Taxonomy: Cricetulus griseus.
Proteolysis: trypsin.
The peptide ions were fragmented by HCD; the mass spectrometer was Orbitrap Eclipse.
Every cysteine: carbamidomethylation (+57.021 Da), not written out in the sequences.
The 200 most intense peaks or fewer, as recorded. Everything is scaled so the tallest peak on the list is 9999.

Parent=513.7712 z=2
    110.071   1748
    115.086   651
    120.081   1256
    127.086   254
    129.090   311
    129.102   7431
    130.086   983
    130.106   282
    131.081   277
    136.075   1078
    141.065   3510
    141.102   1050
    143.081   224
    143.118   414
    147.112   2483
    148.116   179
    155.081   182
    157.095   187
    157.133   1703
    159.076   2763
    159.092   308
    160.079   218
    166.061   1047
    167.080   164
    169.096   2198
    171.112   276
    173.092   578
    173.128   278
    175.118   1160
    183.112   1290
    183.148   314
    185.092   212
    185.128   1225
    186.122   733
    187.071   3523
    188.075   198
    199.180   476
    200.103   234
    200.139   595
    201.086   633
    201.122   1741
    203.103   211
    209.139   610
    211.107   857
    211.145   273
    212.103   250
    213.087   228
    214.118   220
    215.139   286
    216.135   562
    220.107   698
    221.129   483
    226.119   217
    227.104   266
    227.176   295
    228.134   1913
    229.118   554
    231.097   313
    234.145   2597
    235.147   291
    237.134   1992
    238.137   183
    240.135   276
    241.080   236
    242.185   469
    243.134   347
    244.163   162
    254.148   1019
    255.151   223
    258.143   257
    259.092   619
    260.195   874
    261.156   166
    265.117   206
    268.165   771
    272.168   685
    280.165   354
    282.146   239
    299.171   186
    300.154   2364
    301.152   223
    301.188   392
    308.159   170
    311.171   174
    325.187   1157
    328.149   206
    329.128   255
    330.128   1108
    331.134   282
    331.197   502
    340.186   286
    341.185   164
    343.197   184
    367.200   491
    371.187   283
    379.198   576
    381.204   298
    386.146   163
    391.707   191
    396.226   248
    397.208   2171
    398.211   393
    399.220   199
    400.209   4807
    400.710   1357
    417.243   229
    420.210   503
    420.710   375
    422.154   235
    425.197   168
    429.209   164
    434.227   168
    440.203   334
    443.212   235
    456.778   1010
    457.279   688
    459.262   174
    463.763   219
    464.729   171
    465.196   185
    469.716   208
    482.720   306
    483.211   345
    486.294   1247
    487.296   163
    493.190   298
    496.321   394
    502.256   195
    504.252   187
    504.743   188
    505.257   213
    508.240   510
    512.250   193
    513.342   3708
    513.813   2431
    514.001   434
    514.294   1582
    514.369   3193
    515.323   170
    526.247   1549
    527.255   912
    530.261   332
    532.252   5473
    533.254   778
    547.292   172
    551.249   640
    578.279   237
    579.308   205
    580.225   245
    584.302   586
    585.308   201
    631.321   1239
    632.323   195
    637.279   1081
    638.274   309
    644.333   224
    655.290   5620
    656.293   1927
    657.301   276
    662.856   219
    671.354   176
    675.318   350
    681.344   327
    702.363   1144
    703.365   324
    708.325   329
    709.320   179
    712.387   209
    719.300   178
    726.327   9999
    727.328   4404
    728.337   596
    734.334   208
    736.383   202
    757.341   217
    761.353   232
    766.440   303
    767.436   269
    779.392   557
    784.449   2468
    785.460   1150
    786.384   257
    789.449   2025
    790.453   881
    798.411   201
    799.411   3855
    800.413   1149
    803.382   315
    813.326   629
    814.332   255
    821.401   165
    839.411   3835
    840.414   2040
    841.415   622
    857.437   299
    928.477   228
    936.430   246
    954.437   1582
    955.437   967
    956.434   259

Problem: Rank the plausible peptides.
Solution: LNPAVPCAGK (99%)

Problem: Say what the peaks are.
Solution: 129.102 (y1-H2O); 130.086 (y1-NH3); 130.106 (y1-H2O isotope); 147.112 (y1); 148.116 (y1 isotope); 186.122 (y2-H2O); 200.139 (a2); 211.107 (b2-NH3); 228.134 (b2); 258.143 (y3-NH3); 268.165 (int(PAV)); 308.159 (b3-NH3); 325.187 (b3); 329.128 (int(PCA)); 379.198 (b4-NH3); 386.146 (int(PCAG)); 396.226 (b4); 400.209 (y8++); 400.710 (y8++ isotope); 505.257 (precursor-NH3++); 532.252 (y5); 533.254 (y5 isotope); 631.321 (y6); 632.323 (y6 isotope); 702.363 (y7); 703.365 (y7 isotope); 799.411 (y8); 800.413 (y8 isotope)

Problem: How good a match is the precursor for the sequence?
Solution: By calculation the m/z is 513.7737, which means an error of -4.8 ppm.